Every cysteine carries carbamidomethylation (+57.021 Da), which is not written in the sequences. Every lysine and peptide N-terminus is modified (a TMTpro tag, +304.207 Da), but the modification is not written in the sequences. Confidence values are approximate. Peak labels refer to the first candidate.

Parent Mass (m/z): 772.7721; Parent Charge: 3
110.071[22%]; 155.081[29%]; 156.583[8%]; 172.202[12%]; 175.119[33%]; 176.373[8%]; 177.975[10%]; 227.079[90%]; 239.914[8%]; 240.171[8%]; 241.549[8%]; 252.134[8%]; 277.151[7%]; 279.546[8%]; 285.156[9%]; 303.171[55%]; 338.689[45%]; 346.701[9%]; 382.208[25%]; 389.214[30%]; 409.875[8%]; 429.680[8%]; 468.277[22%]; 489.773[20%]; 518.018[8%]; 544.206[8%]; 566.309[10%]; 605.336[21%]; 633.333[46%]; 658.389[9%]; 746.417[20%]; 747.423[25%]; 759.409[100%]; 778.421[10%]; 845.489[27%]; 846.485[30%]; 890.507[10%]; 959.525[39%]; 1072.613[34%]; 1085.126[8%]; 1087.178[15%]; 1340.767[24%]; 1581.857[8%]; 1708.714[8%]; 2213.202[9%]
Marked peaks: imm. H 110.071, PG internal 155.081, y1 175.119, GLN internal 285.156, b2^2 303.171, b3^2 338.689, PGLN internal 382.208, y3 389.214, b1 468.277, b8^2 566.309, b2 605.336, y5 633.333, y6 746.417, b4-H2O 759.409, y7 845.489, b5 890.507, b6-H2O 959.525, y9 1072.613
Call: YHATLSPGLNIVLPFVDR
Est. probability: 99%
PTMs: only the fixed ones
Calculated monoisotopic mass: 2315.2962 Da
Share of listed intensity explained: 60%
Cleavages seen: 11 of 17
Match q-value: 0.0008

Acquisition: Proteins were digested with trypsin. The mass spectrometer was Orbitrap Exploris 480. Peaks come from MaxQuant's processed lists, in which most multiply charged fragments are given as 1+.